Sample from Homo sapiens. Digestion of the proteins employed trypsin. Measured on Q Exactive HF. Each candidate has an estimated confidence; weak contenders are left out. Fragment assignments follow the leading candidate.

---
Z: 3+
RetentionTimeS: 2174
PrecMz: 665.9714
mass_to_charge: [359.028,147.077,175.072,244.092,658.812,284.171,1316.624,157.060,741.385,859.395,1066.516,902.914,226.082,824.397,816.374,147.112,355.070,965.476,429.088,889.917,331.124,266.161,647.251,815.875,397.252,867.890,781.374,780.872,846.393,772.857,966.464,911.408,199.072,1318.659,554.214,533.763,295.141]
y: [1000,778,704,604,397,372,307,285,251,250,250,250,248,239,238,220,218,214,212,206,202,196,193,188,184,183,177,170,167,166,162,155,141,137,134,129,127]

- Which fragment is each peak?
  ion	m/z
a2	147.08
b2	175.07
b3-H2O	244.09
y11 2+	658.81
y2	284.17
y11	1316.62
b2-H2O	157.06
y6	741.39
y15-NH3 2+	859.40
y9	1066.52
y16-NH3 2+	902.91
y14 2+	824.40
y14-NH3 2+ isotope	816.37
y1	147.11
y8	965.48
b4-H2O	331.12
y2-H2O	266.16
y14-NH3 2+	815.88
y3	397.25
y15 2+	867.89
y13 2+ isotope	781.37
y13 2+	780.87
y16 2+	911.41
y9 2+	533.76

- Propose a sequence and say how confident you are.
  SSSSSSR[Deamidated]SYTSHTNEIHK, 90%

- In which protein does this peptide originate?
  Complement component C7 (C7, P10643), residues 227 to 244.